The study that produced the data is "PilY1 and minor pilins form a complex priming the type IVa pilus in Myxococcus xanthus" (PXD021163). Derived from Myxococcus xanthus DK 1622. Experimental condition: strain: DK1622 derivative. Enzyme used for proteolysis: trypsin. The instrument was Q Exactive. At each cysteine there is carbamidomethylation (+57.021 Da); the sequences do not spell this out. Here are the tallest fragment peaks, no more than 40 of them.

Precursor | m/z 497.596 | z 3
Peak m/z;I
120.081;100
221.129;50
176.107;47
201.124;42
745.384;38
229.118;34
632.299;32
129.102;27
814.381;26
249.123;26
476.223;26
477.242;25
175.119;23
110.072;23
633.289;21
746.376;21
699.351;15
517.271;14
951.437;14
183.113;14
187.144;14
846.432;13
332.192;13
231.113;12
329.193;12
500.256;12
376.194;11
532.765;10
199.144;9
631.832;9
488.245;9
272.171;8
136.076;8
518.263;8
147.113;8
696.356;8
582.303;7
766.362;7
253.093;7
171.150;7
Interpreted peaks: 175.12 y1, 329.19 y3, 500.26 y5, 699.35 y7, 814.38 y8, 951.44 y9, 476.22 y9 2+, 532.77 y10 2+, 582.30 y11 2+, 631.83 y12 2+, 696.36 y13 2+, 229.12 b2, 201.12 a2, 110.07 imm H
Rank 1: VEVVLHDAQGNPGR, very strong, 99%
Molecular formula: C63H103N21O21
Calculated monoisotopic mass: 1489.7637 Da
Share of listed intensity explained: 32%
Bond coverage: 10 of 13
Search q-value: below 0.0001
Protein match: Malto-oligosyltrehalose trehalohydrolase (treZ, Q1DEW3)
Taxon: Myxococcus xanthus
Observed mass: 1489.766 Da
Probable co-eluting peptide: FTIDANGQK (2+, m/z 497.25): 147.11 y1, 249.12 b2, 332.19 y3, 517.27 y5, 632.30 y6, 745.38 y7, 846.43 y8